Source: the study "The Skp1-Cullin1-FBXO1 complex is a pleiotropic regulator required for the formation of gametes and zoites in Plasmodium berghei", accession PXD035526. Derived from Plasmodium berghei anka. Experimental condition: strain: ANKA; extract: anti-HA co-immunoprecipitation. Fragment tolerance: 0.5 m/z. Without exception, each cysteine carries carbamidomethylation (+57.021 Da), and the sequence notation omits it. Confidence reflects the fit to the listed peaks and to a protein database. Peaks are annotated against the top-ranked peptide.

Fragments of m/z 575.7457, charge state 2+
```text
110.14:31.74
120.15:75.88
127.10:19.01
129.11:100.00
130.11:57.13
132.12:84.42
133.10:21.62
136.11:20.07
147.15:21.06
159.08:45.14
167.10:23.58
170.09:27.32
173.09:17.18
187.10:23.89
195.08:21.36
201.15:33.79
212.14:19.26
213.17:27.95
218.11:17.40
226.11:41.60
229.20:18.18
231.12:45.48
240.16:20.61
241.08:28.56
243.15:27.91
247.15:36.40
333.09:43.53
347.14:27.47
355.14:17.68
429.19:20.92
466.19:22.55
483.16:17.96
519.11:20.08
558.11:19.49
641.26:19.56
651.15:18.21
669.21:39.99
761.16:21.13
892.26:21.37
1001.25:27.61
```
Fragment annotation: no assignments
Peptide call: no reliable match